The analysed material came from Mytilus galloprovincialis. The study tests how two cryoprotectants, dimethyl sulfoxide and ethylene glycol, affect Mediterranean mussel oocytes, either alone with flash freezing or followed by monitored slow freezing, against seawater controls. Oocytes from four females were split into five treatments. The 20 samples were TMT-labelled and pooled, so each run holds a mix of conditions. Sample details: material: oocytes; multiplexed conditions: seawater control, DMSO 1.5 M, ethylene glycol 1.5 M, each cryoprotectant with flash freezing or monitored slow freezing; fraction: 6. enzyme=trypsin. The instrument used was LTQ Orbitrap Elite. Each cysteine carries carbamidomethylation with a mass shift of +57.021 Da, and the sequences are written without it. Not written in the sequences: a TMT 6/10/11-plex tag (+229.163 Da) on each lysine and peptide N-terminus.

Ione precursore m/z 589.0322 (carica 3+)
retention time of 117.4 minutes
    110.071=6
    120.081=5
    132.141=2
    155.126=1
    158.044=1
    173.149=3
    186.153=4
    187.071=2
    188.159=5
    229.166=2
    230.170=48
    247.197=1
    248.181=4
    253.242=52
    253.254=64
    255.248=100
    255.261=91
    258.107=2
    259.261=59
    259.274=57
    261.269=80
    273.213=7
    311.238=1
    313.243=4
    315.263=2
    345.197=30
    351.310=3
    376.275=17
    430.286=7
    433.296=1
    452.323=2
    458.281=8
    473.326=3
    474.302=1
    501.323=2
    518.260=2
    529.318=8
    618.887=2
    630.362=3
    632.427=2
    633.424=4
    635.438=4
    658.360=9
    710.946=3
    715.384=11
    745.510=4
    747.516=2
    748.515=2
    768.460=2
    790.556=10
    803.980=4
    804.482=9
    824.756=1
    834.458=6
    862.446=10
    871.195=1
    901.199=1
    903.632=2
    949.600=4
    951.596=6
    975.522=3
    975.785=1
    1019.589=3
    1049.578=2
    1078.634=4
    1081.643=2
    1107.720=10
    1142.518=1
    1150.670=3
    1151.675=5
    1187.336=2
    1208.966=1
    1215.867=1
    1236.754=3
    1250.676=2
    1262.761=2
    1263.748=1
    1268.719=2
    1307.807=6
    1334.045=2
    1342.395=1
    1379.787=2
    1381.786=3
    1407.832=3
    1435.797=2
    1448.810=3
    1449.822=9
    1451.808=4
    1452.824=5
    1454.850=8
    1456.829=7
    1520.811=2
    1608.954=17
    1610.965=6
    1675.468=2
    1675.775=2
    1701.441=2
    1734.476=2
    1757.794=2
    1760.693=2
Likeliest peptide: DIAEGFLGKK 98%
PTMs: only the fixed ones | Theoretical neutral mass: 1764.0754 Da | Precursor error: -0.4 ppm | Explained intensity: 22% | Bond coverage: 8 of 9 | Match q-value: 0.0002 | Order not shown by the fragments: G8-K9
Peak assignments: y1 (376.275), y3 (790.556), y4 (903.632), y4^2 (452.323), y6 (1107.720), y7 (1236.754), y7^2 (618.887), y8 (1307.807), y9^2 (710.946), y9^3 (474.302), b1 (345.197), b2 (458.281), b3 (529.318), b4 (658.360), b5 (715.384), b6 (862.446), b7 (975.522), a2 (430.286), a3 (501.323), a4 (630.362), a6 (834.458), immonium F (120.081), whole tag (230.170)